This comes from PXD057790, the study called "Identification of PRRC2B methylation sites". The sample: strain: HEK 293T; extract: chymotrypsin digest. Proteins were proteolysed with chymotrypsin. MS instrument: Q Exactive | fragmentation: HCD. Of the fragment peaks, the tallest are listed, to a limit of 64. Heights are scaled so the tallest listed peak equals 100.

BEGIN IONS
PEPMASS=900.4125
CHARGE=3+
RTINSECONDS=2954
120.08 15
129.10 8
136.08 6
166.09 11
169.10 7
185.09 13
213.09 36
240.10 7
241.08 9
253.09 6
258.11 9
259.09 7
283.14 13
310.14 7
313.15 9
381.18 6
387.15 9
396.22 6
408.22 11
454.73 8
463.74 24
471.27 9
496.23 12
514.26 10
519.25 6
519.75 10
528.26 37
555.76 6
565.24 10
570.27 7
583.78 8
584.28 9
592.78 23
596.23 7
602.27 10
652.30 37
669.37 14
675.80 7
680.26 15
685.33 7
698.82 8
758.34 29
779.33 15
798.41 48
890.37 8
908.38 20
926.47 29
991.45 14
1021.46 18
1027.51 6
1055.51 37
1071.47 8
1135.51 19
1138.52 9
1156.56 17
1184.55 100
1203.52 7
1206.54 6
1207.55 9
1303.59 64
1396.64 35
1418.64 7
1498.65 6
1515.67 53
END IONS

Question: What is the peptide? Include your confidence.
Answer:
1) LGGRSPTEQEEPDPANLEVDHDFF - 99%

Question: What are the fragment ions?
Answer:
166.09 → y1 +F
313.15 → y2 +F
565.24 → y4 +HD
680.26 → y5 +D
779.33 → y6 +V
908.38 → y7 +E
1021.46 → y8 +L
1135.51 → y9 +N
1206.54 → y10 +A
1303.59 → y11 +P
652.30 → y11 2+
1418.64 → y12 +D
1515.67 → y13 +P
758.34 → y13 2+
471.27 → b5
669.37 → b7 +PT
798.41 → b8 +E
926.47 → b9 +Q
463.74 → b9 2+
1055.51 → b10 +E
528.26 → b10 2+
1184.55 → b11 +E
592.78 → b11 2+
1396.64 → b13 +PD
698.82 → b13 2+
890.37 → y7-H2O
1498.65 → y13-NH3
454.73 → b9-H2O 2+
519.25 → b10-H2O 2+
519.75 → b10-NH3 2+
583.78 → b11-H2O 2+
584.28 → b11-NH3 2+
1027.51 → a10
1156.56 → a11
169.10 → internal-PA
185.09 → internal-SP
213.09 → internal-PD
240.10 → internal-EQ-H2O
241.08 → internal-EE-H2O
253.09 → internal-DH
258.11 → internal-EQ
259.09 → internal-EE
283.14 → internal-PAN
310.14 → internal-PDP
381.18 → internal-PDPA
387.15 → internal-EQE
396.22 → internal-PANL
120.08 → Imm-F
1207.55 → y10 13C